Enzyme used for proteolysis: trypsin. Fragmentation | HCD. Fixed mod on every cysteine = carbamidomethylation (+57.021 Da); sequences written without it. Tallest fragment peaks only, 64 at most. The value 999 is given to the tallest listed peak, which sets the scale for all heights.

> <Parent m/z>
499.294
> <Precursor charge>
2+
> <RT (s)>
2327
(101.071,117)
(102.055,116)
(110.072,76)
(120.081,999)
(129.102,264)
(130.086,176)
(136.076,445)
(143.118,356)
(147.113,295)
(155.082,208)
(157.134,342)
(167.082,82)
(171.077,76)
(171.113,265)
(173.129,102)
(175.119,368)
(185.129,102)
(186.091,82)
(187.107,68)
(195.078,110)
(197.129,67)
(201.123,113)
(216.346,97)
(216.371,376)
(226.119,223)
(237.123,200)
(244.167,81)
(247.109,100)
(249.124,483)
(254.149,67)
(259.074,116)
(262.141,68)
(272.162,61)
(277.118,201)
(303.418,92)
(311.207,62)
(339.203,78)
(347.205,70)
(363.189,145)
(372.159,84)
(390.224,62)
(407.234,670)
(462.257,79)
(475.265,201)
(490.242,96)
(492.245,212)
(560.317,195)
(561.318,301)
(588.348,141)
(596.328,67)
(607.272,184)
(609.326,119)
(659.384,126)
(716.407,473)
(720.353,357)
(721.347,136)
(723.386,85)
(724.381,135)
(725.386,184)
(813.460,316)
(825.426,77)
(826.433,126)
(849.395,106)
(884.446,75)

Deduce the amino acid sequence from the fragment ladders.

Precursor m/z 499.294 at 2+ works out to 996.573 Da neutral mass.

The y series goes from the C-terminus, and its starting value is water plus a proton (19.018):
y1 175.119: +156.101 = R
y3 347.205: +172.086 = a gap that could be A + T
y4 475.265: +128.060 = Q
y5 588.348: +113.083 = L/I
y6 659.384: +71.036 = A
y7 716.407: +57.023 = G
y8 813.460: +97.053 = P
What remains between the final y ion and the whole peptide (MH+)? 184.12 = a gap that could be A + L/I

b ions: N-terminus first, starting mass one proton (1.007):
b2 185.129: +184.122 = a gap that could be A + L/I
b4 339.203: +154.074 = a gap that could be G + P

Putting the steps together: <184.122>PGALQ<172.086>R. This is not a full sequence. L = Leu or Ile.

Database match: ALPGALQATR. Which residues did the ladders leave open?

AL weighs 184.121, for the gap of 184.122.
AT weighs 172.085, for the gap of 172.086.
Calculated mass 996.572 Da; observed 996.573 Da.

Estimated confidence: 99%
Annotation: 101.07 is imm(Q) | 157.13 is a2 | 175.12 is y1 | 185.13 is b2 | 226.12 is internal PGA | 311.21 is a4 | 339.20 is b4 | 347.21 is y3 | 407.23 is y8^2 | 475.27 is y4 | 588.35 is y5 | 659.38 is y6 | 716.41 is y7 | 813.46 is y8